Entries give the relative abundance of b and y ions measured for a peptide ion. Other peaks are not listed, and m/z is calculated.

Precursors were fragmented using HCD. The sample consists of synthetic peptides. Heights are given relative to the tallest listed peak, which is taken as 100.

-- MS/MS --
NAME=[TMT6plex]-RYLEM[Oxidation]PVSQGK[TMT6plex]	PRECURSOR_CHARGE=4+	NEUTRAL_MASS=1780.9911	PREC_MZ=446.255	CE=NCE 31
m/z	RelativeIntensity (%)	annotation
217.15	2	y2++
275.17	3	b2++
331.71	11	b3++
376.28	13	y1
386.27	5	b1
396.23	38	b4++
433.30	47	y2
469.75	100	b5++
518.28	3	b6++
561.36	9	y3
567.81	11	b7++
611.33	8	b8++
648.39	33	y4

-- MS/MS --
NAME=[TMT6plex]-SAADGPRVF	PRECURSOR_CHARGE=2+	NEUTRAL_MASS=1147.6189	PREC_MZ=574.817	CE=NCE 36
m/z	RelativeIntensity (%)	annotation
166.09	1	y1
265.15	1	y2
317.20	4	b1
388.24	3	b2
442.74	11	b7++
459.28	5	b3
492.28	2	b8++
518.31	2	y4
574.30	57	b4
575.33	100	y5
631.32	10	b5
761.39	1	y7
832.43	3	y8

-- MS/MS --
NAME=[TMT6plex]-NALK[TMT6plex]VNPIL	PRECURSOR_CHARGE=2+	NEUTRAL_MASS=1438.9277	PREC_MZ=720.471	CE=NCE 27
m/z	RelativeIntensity (%)	annotation
342.24	11	y3
344.21	5	b1
415.25	3	b2
443.30	5	b4++
456.28	3	y4
492.83	15	b5++
528.33	3	b3
549.86	60	b6++
598.38	14	b7++
654.92	100	b8++
885.59	2	b4
912.61	2	y6
984.66	4	b5
1025.69	2	y7
1096.73	2	y8
1098.70	9	b6

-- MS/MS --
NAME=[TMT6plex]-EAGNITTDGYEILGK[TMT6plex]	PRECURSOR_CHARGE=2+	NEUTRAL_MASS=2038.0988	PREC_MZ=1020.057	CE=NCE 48
m/z	RelativeIntensity (%)	annotation
359.21	100	b1
376.28	21	y1
430.25	37	b2
433.30	38	y2
487.27	41	b3
546.38	17	y3
601.31	82	b4
659.47	5	y4
714.40	12	b5
815.45	6	b6
1031.52	5	b8
1088.54	3	b9

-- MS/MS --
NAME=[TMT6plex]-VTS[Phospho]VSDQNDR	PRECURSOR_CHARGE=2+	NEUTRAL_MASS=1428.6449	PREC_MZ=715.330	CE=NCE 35
m/z	RelativeIntensity (%)	annotation
175.12	100	y1
290.15	7	y2
329.24	47	b1
404.19	5	y3
430.29	18	b2
532.25	89	y4
597.28	9	b3
647.27	10	y5
734.31	14	y6
833.37	21	y7
898.41	6	b6